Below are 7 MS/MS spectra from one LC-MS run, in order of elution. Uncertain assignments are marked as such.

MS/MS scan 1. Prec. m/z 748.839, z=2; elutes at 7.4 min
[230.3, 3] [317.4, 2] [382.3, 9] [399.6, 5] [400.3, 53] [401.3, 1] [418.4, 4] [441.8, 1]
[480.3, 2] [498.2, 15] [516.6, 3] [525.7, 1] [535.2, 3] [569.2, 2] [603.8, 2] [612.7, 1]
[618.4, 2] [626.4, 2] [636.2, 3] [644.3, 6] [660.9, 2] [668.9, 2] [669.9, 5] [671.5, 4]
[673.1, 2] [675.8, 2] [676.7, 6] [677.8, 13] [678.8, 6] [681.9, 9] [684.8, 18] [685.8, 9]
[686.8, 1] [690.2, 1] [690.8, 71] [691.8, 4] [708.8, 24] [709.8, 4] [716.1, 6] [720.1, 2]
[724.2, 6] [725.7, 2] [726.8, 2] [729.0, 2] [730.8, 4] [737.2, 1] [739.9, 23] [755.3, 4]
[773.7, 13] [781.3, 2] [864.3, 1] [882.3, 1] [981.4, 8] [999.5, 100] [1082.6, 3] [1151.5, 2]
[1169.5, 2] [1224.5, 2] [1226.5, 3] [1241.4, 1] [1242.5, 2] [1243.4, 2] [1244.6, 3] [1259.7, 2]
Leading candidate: [+229.1629]-ST[+79.9663]PEHTWSSR [0.95]
Intensity explained: 49%; From protein: Chromodomain-helicase-DNA-binding protein 1 (CHD1, O14646); Location: 1699-1708
Assigned peaks:
[230.3, 3] [unassigned] [317.4, 2] [b(1)] [382.3, 9] [b(5)-98(2+)] [399.6, 5] [unassigned] [400.3, 53] [b(2)-98] [401.3, 1] [b(2)-98 isotope] [418.4, 4] [unassigned] [441.8, 1] [unassigned]
[480.3, 2] [unassigned] [498.2, 15] [b(2)] [516.6, 3] [unassigned] [525.7, 1] [unassigned] [535.2, 3] [y(4)] [569.2, 2] [unassigned] [603.8, 2] [unassigned] [612.7, 1] [unassigned]
[618.4, 2] [unassigned] [626.4, 2] [b(4)-98] [636.2, 3] [y(5)] [644.3, 6] [unassigned] [660.9, 2] [unassigned] [668.9, 2] [unassigned] [669.9, 5] [unassigned] [671.5, 4] [unassigned]
[673.1, 2] [unassigned] [675.8, 2] [unassigned] [676.7, 6] [unassigned] [677.8, 13] [unassigned] [678.8, 6] [unassigned] [681.9, 9] [unassigned] [684.8, 18] [unassigned] [685.8, 9] [unassigned]
[686.8, 1] [unassigned] [690.2, 1] [unassigned] [690.8, 71] [unassigned] [691.8, 4] [unassigned] [708.8, 24] [unassigned] [709.8, 4] [unassigned] [716.1, 6] [unassigned] [720.1, 2] [unassigned]
[724.2, 6] [b(4)] [725.7, 2] [unassigned] [726.8, 2] [unassigned] [729.0, 2] [unassigned] [730.8, 4] [unassigned] [737.2, 1] [unassigned] [739.9, 23] [precursor-18(2+)] [755.3, 4] [y(6)-18]
[773.7, 13] [y(6)] [781.3, 2] [unassigned] [864.3, 1] [unassigned] [882.3, 1] [unassigned] [981.4, 8] [y(8)-18] [999.5, 100] [y(8)] [1082.6, 3] [y(9)-98] [1151.5, 2] [unassigned]
[1169.5, 2] [unassigned] [1224.5, 2] [b(9)-98] [1226.5, 3] [unassigned] [1241.4, 1] [unassigned] [1242.5, 2] [unassigned] [1243.4, 2] [unassigned] [1244.6, 3] [unassigned] [1259.7, 2] [unassigned]

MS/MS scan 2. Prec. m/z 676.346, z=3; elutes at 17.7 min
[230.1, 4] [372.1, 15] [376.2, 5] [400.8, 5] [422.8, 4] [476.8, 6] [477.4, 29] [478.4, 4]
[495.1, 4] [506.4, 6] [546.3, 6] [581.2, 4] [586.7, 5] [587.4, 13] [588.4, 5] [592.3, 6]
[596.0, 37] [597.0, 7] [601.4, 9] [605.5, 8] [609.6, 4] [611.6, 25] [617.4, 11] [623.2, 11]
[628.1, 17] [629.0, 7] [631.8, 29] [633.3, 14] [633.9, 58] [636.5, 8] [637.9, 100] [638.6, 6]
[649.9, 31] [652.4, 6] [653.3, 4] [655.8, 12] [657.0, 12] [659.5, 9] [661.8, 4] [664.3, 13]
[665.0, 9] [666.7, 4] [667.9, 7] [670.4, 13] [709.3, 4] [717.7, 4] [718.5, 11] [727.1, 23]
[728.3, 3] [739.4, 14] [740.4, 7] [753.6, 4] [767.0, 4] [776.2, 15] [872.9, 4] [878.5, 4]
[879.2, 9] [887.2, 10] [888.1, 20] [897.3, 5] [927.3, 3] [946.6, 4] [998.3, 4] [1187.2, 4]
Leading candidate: [+229.1629]-K[+229.1629]SS[+79.9663]TSGSDFDTK[+229.1629] [0.55]; or [+229.1629]-K[+229.1629]S[+79.9663]STSGSDFDTK[+229.1629] [0.20]; or [+229.1629]-K[+229.1629]SST[+79.9663]SGSDFDTK[+229.1629] [0.10]; or [+229.1629]-K[+229.1629]SSTS[+79.9663]GSDFDTK[+229.1629] [0.05]
Positional isomers that this scan does not fully resolve.
From protein: Transcriptional regulator ATRX (ATRX, P46100); Location: 782-793
Assigned peaks, taking the likeliest candidate:
[230.1, 4] [unassigned] [372.1, 15] [b(3)-98(2+)] [376.2, 5] [y(1)] [400.8, 5] [unassigned] [422.8, 4] [b(4)-98(2+)] [476.8, 6] [unassigned] [477.4, 29] [y(2)] [478.4, 4] [y(2) isotope]
[495.1, 4] [b(6)-98(2+)] [506.4, 6] [unassigned] [546.3, 6] [unassigned] [581.2, 4] [unassigned] [586.7, 5] [unassigned] [587.4, 13] [b(1) or b(7)(2+)] [588.4, 5] [unassigned] [592.3, 6] [y(3)]
[596.0, 37] [b(8)-98(2+)] [597.0, 7] [unassigned] [601.4, 9] [unassigned] [605.5, 8] [unassigned] [609.6, 4] [unassigned] [611.6, 25] [unassigned] [617.4, 11] [unassigned] [623.2, 11] [unassigned]
[628.1, 17] [unassigned] [629.0, 7] [unassigned] [631.8, 29] [unassigned] [633.3, 14] [unassigned] [633.9, 58] [unassigned] [636.5, 8] [unassigned] [637.9, 100] [unassigned] [638.6, 6] [unassigned]
[649.9, 31] [unassigned] [652.4, 6] [unassigned] [653.3, 4] [unassigned] [655.8, 12] [unassigned] [657.0, 12] [unassigned] [659.5, 9] [unassigned] [661.8, 4] [unassigned] [664.3, 13] [unassigned]
[665.0, 9] [unassigned] [666.7, 4] [unassigned] [667.9, 7] [unassigned] [670.4, 13] [precursor-18(3+)] [709.3, 4] [unassigned] [717.7, 4] [unassigned] [718.5, 11] [b(9)(2+)] [727.1, 23] [b(10)-98(2+)]
[728.3, 3] [unassigned] [739.4, 14] [y(4)] [740.4, 7] [y(4) isotope] [753.6, 4] [unassigned] [767.0, 4] [unassigned] [776.2, 15] [b(10)(2+)] [872.9, 4] [unassigned] [878.5, 4] [unassigned]
[879.2, 9] [unassigned] [887.2, 10] [unassigned] [888.1, 20] [unassigned] [897.3, 5] [unassigned] [927.3, 3] [unassigned] [946.6, 4] [unassigned] [998.3, 4] [unassigned] [1187.2, 4] [unassigned]

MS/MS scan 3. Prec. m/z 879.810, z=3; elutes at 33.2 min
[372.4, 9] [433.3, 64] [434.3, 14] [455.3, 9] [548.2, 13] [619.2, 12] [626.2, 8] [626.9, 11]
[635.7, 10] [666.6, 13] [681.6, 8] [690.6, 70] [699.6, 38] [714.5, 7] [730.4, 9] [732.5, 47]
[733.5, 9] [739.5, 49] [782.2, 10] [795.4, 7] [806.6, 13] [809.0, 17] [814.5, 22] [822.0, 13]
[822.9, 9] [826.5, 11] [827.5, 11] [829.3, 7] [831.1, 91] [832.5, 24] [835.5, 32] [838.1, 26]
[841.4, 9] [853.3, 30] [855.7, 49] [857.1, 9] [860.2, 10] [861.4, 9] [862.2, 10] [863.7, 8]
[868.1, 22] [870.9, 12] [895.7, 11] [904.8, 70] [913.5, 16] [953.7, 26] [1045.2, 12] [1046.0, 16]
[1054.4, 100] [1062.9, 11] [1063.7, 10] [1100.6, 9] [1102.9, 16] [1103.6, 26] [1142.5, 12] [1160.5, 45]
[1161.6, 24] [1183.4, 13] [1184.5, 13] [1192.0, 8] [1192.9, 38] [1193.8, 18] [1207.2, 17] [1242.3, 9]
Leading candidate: [+229.1629]-RK[+229.1629]PS[+79.9663]QTLQPSEDLADGK[+229.1629] [0.75]; or [+229.1629]-RK[+229.1629]PSQT[+79.9663]LQPSEDLADGK[+229.1629] [0.20]
Positional isomers that this scan does not fully resolve.
From protein: PR domain zinc finger protein 2 (PRDM2, Q13029); Location: 418-434
Assigned peaks, taking the likeliest candidate:
[372.4, 9] [b(2)(2+)] [433.3, 64] [y(2)] [434.3, 14] [y(2) isotope] [455.3, 9] [b(4)-98(2+)] [548.2, 13] [y(3)] [619.2, 12] [y(4)] [626.2, 8] [b(7)-98(2+)] [626.9, 11] [unassigned]
[635.7, 10] [unassigned] [666.6, 13] [unassigned] [681.6, 8] [unassigned] [690.6, 70] [b(8)-98(2+)] [699.6, 38] [unassigned] [714.5, 7] [y(5)-18] [730.4, 9] [unassigned] [732.5, 47] [y(5)]
[733.5, 9] [y(5) isotope] [739.5, 49] [b(8)(2+)] [782.2, 10] [unassigned] [795.4, 7] [unassigned] [806.6, 13] [unassigned] [809.0, 17] [unassigned] [814.5, 22] [unassigned] [822.0, 13] [unassigned]
[822.9, 9] [unassigned] [826.5, 11] [unassigned] [827.5, 11] [unassigned] [829.3, 7] [y(6)-18] [831.1, 91] [unassigned] [832.5, 24] [unassigned] [835.5, 32] [unassigned] [838.1, 26] [unassigned]
[841.4, 9] [unassigned] [853.3, 30] [unassigned] [855.7, 49] [unassigned] [857.1, 9] [unassigned] [860.2, 10] [unassigned] [861.4, 9] [unassigned] [862.2, 10] [unassigned] [863.7, 8] [unassigned]
[868.1, 22] [unassigned] [870.9, 12] [unassigned] [895.7, 11] [unassigned] [904.8, 70] [b(12)-98(2+)] [913.5, 16] [unassigned] [953.7, 26] [b(12)(2+)] [1045.2, 12] [unassigned] [1046.0, 16] [b(14)(2+)]
[1054.4, 100] [b(15)-98(2+)] [1062.9, 11] [unassigned] [1063.7, 10] [unassigned] [1100.6, 9] [unassigned] [1102.9, 16] [unassigned] [1103.6, 26] [unassigned] [1142.5, 12] [unassigned] [1160.5, 45] [y(9)]
[1161.6, 24] [y(9) isotope] [1183.4, 13] [unassigned] [1184.5, 13] [unassigned] [1192.0, 8] [unassigned] [1192.9, 38] [unassigned] [1193.8, 18] [unassigned] [1207.2, 17] [unassigned] [1242.3, 9] [unassigned]

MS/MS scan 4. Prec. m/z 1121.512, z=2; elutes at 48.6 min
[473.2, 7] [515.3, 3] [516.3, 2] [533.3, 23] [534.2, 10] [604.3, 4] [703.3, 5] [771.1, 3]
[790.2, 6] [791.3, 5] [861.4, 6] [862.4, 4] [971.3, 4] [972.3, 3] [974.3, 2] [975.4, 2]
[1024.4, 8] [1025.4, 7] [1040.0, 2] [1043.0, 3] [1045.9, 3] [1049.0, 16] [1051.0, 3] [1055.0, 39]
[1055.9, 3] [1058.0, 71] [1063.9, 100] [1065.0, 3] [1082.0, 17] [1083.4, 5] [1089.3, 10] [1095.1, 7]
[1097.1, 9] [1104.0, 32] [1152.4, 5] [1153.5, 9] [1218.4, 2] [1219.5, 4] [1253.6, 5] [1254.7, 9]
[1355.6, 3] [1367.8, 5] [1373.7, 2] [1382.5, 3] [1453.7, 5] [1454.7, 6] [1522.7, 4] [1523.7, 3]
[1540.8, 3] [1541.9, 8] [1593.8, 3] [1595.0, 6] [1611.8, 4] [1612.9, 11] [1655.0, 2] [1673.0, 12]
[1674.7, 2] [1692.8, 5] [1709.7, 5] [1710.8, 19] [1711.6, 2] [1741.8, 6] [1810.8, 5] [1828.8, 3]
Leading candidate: [+229.1629]-S[+79.9663]SSMSSLTGAYASGIPSSSR [0.60]; or [+229.1629]-SS[+79.9663]SMSSLTGAYASGIPSSSR [0.25]; or [+229.1629]-SSS[+79.9663]MSSLTGAYASGIPSSSR [0.15]
Positional isomers that this scan does not fully resolve.
From protein: Nuclear envelope pore membrane protein POM 121 (POM121, Q96HA1); Location: 391-410
Assigned peaks, taking the likeliest candidate:
[473.2, 7] [b(3)-98] [515.3, 3] [y(5)-18] [516.3, 2] [unassigned] [533.3, 23] [y(5)] [534.2, 10] [y(5) isotope] [604.3, 4] [b(4)-98] [703.3, 5] [y(7)] [771.1, 3] [unassigned]
[790.2, 6] [y(8)] [791.3, 5] [unassigned] [861.4, 6] [y(9)] [862.4, 4] [y(9) isotope] [971.3, 4] [b(7)-18] [972.3, 3] [unassigned] [974.3, 2] [unassigned] [975.4, 2] [unassigned]
[1024.4, 8] [y(10)] [1025.4, 7] [unassigned] [1040.0, 2] [unassigned] [1043.0, 3] [unassigned] [1045.9, 3] [unassigned] [1049.0, 16] [unassigned] [1051.0, 3] [unassigned] [1055.0, 39] [unassigned]
[1055.9, 3] [unassigned] [1058.0, 71] [unassigned] [1063.9, 100] [unassigned] [1065.0, 3] [unassigned] [1082.0, 17] [unassigned] [1083.4, 5] [unassigned] [1089.3, 10] [unassigned] [1095.1, 7] [unassigned]
[1097.1, 9] [unassigned] [1104.0, 32] [unassigned] [1152.4, 5] [y(12)] [1153.5, 9] [unassigned] [1218.4, 2] [b(10)] [1219.5, 4] [unassigned] [1253.6, 5] [y(13)] [1254.7, 9] [unassigned]
[1355.6, 3] [unassigned] [1367.8, 5] [unassigned] [1373.7, 2] [unassigned] [1382.5, 3] [unassigned] [1453.7, 5] [y(15)] [1454.7, 6] [unassigned] [1522.7, 4] [y(16)-18] [1523.7, 3] [unassigned]
[1540.8, 3] [y(16)] [1541.9, 8] [unassigned] [1593.8, 3] [unassigned] [1595.0, 6] [unassigned] [1611.8, 4] [b(15)-98] [1612.9, 11] [unassigned] [1655.0, 2] [unassigned] [1673.0, 12] [unassigned]
[1674.7, 2] [unassigned] [1692.8, 5] [unassigned] [1709.7, 5] [b(15)] [1710.8, 19] [unassigned] [1711.6, 2] [unassigned] [1741.8, 6] [y(18)-17] [1810.8, 5] [unassigned] [1828.8, 3] [y(19)-17]

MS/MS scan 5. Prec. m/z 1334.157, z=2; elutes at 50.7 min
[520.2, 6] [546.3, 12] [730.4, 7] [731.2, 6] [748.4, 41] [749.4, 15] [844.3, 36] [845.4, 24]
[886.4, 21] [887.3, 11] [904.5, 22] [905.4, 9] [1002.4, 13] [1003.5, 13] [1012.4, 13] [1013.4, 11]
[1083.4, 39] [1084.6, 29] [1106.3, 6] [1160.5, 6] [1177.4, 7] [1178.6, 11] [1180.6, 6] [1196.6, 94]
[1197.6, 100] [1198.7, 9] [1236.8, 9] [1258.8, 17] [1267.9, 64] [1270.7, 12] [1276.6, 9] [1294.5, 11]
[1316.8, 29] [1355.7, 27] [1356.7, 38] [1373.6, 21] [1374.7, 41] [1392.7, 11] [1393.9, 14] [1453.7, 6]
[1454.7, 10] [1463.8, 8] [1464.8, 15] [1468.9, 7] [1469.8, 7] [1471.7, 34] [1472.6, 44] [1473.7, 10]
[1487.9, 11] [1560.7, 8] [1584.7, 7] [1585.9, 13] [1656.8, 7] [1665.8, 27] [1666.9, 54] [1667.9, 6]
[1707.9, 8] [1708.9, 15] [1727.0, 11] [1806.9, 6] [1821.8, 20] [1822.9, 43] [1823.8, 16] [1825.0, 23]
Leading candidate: [+229.1629]-AASSPSNPAALPVASDSS[+79.9663]PMGSK[+229.1629] [0.85]; or [+229.1629]-AASSPSNPAALPVASDS[+79.9663]SPMGSK[+229.1629] [0.15]
Positional isomers that this scan does not fully resolve.
Intensity explained: 46%; From protein: Retinoic acid-induced protein 1 (RAI1, Q7Z5J4); Location: 1105-1127
Assigned peaks, taking the likeliest candidate:
[520.2, 6] [y(3)] [546.3, 12] [b(4)] [730.4, 7] [unassigned] [731.2, 6] [unassigned] [748.4, 41] [y(5)] [749.4, 15] [y(5) isotope] [844.3, 36] [b(7)] [845.4, 24] [b(7) isotope]
[886.4, 21] [unassigned] [887.3, 11] [unassigned] [904.5, 22] [y(7)-98] [905.4, 9] [y(7)-98 isotope] [1002.4, 13] [y(7)] [1003.5, 13] [unassigned] [1012.4, 13] [b(9)] [1013.4, 11] [unassigned]
[1083.4, 39] [b(10)] [1084.6, 29] [b(10) isotope] [1106.3, 6] [y(9)-98] [1160.5, 6] [unassigned] [1177.4, 7] [y(10)-98] [1178.6, 11] [b(11)-18] [1180.6, 6] [unassigned] [1196.6, 94] [b(11)]
[1197.6, 100] [unassigned] [1198.7, 9] [unassigned] [1236.8, 9] [unassigned] [1258.8, 17] [unassigned] [1267.9, 64] [unassigned] [1270.7, 12] [unassigned] [1276.6, 9] [y(11)-98 or b(12)-17] [1294.5, 11] [unassigned]
[1316.8, 29] [unassigned] [1355.7, 27] [unassigned] [1356.7, 38] [unassigned] [1373.6, 21] [y(12)-98] [1374.7, 41] [b(13)-18 or y(11)] [1392.7, 11] [b(13)] [1393.9, 14] [unassigned] [1453.7, 6] [y(12)-18]
[1454.7, 10] [y(12)-17] [1463.8, 8] [b(14)] [1464.8, 15] [unassigned] [1468.9, 7] [unassigned] [1469.8, 7] [unassigned] [1471.7, 34] [y(12)] [1472.6, 44] [unassigned] [1473.7, 10] [unassigned]
[1487.9, 11] [unassigned] [1560.7, 8] [unassigned] [1584.7, 7] [y(13)] [1585.9, 13] [unassigned] [1656.8, 7] [unassigned] [1665.8, 27] [b(16)] [1666.9, 54] [unassigned] [1667.9, 6] [unassigned]
[1707.9, 8] [unassigned] [1708.9, 15] [unassigned] [1727.0, 11] [unassigned] [1806.9, 6] [y(16)-17] [1821.8, 20] [b(18)-98] [1822.9, 43] [unassigned] [1823.8, 16] [y(16)] [1825.0, 23] [unassigned]

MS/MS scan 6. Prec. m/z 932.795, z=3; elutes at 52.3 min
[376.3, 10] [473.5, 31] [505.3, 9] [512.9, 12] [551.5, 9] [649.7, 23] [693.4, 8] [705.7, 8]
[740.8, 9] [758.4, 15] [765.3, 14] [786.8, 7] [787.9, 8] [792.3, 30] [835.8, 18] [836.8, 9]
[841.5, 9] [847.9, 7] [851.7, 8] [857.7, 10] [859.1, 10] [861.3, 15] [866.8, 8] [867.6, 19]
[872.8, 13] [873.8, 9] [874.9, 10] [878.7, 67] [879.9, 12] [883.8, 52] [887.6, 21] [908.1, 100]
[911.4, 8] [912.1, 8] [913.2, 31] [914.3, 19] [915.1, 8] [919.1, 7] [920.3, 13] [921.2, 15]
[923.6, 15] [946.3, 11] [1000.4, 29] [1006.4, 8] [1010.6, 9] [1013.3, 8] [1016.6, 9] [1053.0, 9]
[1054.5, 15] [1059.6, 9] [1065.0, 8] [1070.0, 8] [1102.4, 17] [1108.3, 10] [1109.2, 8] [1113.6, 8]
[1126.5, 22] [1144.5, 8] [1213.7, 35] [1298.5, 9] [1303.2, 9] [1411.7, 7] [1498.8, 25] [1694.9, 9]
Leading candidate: [+229.1629]-YSPTSPTYSPTSPVYT[+79.9663]PTSPK[+229.1629] [0.95]
Intensity explained: 33%; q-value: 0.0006; From protein: DNA-directed RNA polymerase II subunit RPB1 (POLR2A, P24928); Location: 1888-1908
Assigned peaks:
[376.3, 10] [y(1)] [473.5, 31] [y(2)] [505.3, 9] [unassigned] [512.9, 12] [unassigned] [551.5, 9] [unassigned] [649.7, 23] [y(9)(2+)] [693.4, 8] [y(10)(2+)] [705.7, 8] [unassigned]
[740.8, 9] [unassigned] [758.4, 15] [y(5)] [765.3, 14] [b(5)] [786.8, 7] [y(13)-98(2+)] [787.9, 8] [unassigned] [792.3, 30] [y(12)(2+)] [835.8, 18] [y(13)(2+)] [836.8, 9] [unassigned]
[841.5, 9] [y(6)-98] [847.9, 7] [b(14)(2+)] [851.7, 8] [unassigned] [857.7, 10] [unassigned] [859.1, 10] [unassigned] [861.3, 15] [unassigned] [866.8, 8] [unassigned] [867.6, 19] [unassigned]
[872.8, 13] [unassigned] [873.8, 9] [unassigned] [874.9, 10] [unassigned] [878.7, 67] [unassigned] [879.9, 12] [unassigned] [883.8, 52] [unassigned] [887.6, 21] [unassigned] [908.1, 100] [unassigned]
[911.4, 8] [unassigned] [912.1, 8] [unassigned] [913.2, 31] [unassigned] [914.3, 19] [unassigned] [915.1, 8] [unassigned] [919.1, 7] [y(15)-98(2+)] [920.3, 13] [unassigned] [921.2, 15] [unassigned]
[923.6, 15] [unassigned] [946.3, 11] [unassigned] [1000.4, 29] [unassigned] [1006.4, 8] [unassigned] [1010.6, 9] [unassigned] [1013.3, 8] [unassigned] [1016.6, 9] [y(16)(2+)] [1053.0, 9] [unassigned]
[1054.5, 15] [unassigned] [1059.6, 9] [unassigned] [1065.0, 8] [unassigned] [1070.0, 8] [b(18)-98(2+)] [1102.4, 17] [y(7)] [1108.3, 10] [unassigned] [1109.2, 8] [unassigned] [1113.6, 8] [b(19)-98(2+)]
[1126.5, 22] [b(8)] [1144.5, 8] [unassigned] [1213.7, 35] [b(9)] [1298.5, 9] [y(9)] [1303.2, 9] [unassigned] [1411.7, 7] [b(11)] [1498.8, 25] [b(12)] [1694.9, 9] [b(14)]

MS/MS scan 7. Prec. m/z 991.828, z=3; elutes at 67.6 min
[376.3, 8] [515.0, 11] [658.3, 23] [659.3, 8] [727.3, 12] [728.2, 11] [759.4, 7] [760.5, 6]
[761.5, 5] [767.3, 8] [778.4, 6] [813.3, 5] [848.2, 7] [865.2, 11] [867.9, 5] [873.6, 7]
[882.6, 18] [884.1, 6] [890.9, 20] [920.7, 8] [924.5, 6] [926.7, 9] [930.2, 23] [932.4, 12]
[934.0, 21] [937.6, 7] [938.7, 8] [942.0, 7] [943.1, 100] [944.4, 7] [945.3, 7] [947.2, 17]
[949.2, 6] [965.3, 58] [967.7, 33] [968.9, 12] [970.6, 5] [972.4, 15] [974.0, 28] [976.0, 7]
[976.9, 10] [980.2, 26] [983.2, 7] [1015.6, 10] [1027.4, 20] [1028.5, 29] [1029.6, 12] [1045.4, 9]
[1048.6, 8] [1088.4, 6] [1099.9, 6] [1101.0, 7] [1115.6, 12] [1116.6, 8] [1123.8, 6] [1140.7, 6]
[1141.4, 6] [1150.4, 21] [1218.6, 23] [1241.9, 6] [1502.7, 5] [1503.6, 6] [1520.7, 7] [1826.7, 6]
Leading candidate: [+229.1629]-SSS[+79.9663]LEMTPYNTPQLSPATTPANK[+229.1629] [0.40]; or [+229.1629]-SS[+79.9663]SLEMTPYNTPQLSPATTPANK[+229.1629] [0.35]; or [+229.1629]-S[+79.9663]SSLEMTPYNTPQLSPATTPANK[+229.1629] [0.10]
Positional isomers that this scan does not fully resolve.
From protein: GTPase-activating protein and VPS9 domain-containing protein 1 (GAPVD1, Q14C86); Location: 452-474
Assigned peaks, taking the likeliest candidate:
[376.3, 8] [y(1)] [515.0, 11] [y(8)(2+)] [658.3, 23] [y(4)] [659.3, 8] [y(4) isotope] [727.3, 12] [y(12)(2+)] [728.2, 11] [unassigned] [759.4, 7] [y(5)] [760.5, 6] [unassigned]
[761.5, 5] [unassigned] [767.3, 8] [unassigned] [778.4, 6] [unassigned] [813.3, 5] [b(5)] [848.2, 7] [unassigned] [865.2, 11] [unassigned] [867.9, 5] [unassigned] [873.6, 7] [b(13)(2+)]
[882.6, 18] [unassigned] [884.1, 6] [unassigned] [890.9, 20] [unassigned] [920.7, 8] [unassigned] [924.5, 6] [b(15)-98(2+)] [926.7, 9] [unassigned] [930.2, 23] [b(14)(2+)] [932.4, 12] [unassigned]
[934.0, 21] [unassigned] [937.6, 7] [unassigned] [938.7, 8] [unassigned] [942.0, 7] [unassigned] [943.1, 100] [unassigned] [944.4, 7] [b(6)] [945.3, 7] [unassigned] [947.2, 17] [b(7)-98]
[949.2, 6] [unassigned] [965.3, 58] [y(16)(2+)] [967.7, 33] [unassigned] [968.9, 12] [unassigned] [970.6, 5] [unassigned] [972.4, 15] [unassigned] [974.0, 28] [unassigned] [976.0, 7] [unassigned]
[976.9, 10] [unassigned] [980.2, 26] [unassigned] [983.2, 7] [unassigned] [1015.6, 10] [y(17)(2+)] [1027.4, 20] [b(7)-18] [1028.5, 29] [y(8)] [1029.6, 12] [y(8) isotope] [1045.4, 9] [b(7)]
[1048.6, 8] [b(17)-18(2+)] [1088.4, 6] [unassigned] [1099.9, 6] [unassigned] [1101.0, 7] [unassigned] [1115.6, 12] [y(9)] [1116.6, 8] [y(9) isotope] [1123.8, 6] [unassigned] [1140.7, 6] [unassigned]
[1141.4, 6] [unassigned] [1150.4, 21] [unassigned] [1218.6, 23] [unassigned] [1241.9, 6] [unassigned] [1502.7, 5] [b(11)-18] [1503.6, 6] [b(11)-17] [1520.7, 7] [b(11)] [1826.7, 6] [unassigned]

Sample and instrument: The specimen is from Homo sapiens. Nuclear/cytosolic fractionation; LysC/trypsin digestion, TMT labelling and pooling, Fe-NTA phosphopeptide enrichment, high-pH reversed-phase fractionation (6 fractions); nanoLC on Accucore150 C18, Orbitrap Fusion Lumos, SPS-MS3 TMT. The sample: strain: HEK293T; material: cells; extract: phosphopeptide enrichment (Fe-NTA); fraction: 6. Protein digestion was performed with trypsin. The peptide ions were fragmented by CID; the mass spectrometer was Orbitrap Fusion Lumos. Low-resolution MS/MS; allow 0.5 m/z on fragment masses.